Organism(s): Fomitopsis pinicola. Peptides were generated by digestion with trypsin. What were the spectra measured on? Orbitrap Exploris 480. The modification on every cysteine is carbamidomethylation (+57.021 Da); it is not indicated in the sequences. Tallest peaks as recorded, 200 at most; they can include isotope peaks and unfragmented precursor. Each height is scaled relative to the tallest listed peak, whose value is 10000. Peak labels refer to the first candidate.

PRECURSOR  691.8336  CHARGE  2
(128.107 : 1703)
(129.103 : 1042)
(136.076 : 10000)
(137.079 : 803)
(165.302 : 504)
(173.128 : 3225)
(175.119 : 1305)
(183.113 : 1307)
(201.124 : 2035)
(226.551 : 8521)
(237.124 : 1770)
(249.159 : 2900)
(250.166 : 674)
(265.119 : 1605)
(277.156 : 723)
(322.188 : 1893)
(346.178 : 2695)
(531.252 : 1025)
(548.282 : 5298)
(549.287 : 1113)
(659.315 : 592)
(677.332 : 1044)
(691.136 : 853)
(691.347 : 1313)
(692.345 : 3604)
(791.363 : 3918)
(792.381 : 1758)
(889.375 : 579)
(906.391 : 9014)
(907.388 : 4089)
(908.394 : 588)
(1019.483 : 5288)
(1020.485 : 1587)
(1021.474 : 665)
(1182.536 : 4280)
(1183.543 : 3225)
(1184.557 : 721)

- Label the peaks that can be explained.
  y1 (175.12), y2 (322.19), y4 (548.28), y5 (677.33), y6 (791.36), y7 (906.39), y8 (1019.48), y9 (1182.54), b2 (201.12), y4-NH3 (531.25), y5-H2O (659.32), y7-NH3 (889.38), b2-H2O (183.11), b3-H2O (346.18), a2 (173.13), int TY-CO (237.12), int YI-CO (249.16), int TY (265.12), int YI (277.16), immonium Y (136.08), immonium Y 13C (137.08), y4 13C (549.29), y7 13C (907.39), y7 13C2 (908.39), y8 13C (1020.49), y9 13C (1183.54), y9 13C2 (1184.56)

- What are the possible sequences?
  VTYIDNEPEFR (prob. 99%)

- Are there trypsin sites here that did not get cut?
  Count: 0.

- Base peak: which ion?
  Ion: immonium Y. m/z: 136.076. Corresponds to the immonium ion of tyrosine.